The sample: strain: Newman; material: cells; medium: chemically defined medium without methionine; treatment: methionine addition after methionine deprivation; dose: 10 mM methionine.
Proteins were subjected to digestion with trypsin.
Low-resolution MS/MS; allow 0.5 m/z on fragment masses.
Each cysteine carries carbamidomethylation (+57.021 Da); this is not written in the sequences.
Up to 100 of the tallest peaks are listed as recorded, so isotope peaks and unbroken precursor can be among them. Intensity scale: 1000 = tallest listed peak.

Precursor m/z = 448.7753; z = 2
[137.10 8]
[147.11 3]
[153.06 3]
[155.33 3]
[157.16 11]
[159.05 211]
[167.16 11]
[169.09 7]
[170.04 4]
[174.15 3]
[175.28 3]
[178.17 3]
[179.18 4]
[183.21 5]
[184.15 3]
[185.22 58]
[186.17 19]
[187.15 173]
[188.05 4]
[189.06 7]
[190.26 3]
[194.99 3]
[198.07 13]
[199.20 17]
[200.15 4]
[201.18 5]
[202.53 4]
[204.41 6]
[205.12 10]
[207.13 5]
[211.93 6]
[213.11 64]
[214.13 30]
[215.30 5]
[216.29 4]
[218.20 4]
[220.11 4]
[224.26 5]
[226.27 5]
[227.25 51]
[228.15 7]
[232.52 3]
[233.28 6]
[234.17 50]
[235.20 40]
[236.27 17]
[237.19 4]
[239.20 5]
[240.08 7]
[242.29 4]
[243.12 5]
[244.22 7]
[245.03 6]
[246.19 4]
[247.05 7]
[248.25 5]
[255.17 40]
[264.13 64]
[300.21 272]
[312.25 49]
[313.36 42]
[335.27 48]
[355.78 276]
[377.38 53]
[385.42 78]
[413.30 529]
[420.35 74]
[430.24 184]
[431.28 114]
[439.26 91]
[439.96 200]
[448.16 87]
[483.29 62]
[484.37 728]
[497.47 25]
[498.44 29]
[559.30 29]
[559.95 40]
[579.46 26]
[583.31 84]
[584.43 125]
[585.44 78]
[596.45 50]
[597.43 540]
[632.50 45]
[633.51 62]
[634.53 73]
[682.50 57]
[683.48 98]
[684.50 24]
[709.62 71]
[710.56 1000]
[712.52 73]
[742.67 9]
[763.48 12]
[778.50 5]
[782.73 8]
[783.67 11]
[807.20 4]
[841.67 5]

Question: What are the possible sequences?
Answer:
#1 SVLIALDR(+10.01) (high)

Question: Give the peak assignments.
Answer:
- y(1), 185.22
- y(4), 484.37
- y(5), 597.43
- y(6), 710.56
- y(6)++, 355.78
- b(2), 187.15
- b(7), 712.52
- a(2), 159.05
- a(4), 385.42
- y(2) or b(3), 300.21
- y(3) or b(4), 413.30
- p-H2O++, 439.96

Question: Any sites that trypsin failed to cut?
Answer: No site was missed.

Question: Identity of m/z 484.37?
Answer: The ion observed at m/z 484.37 is y(4). It represents the last 4 residues (ALDR), charge 1+.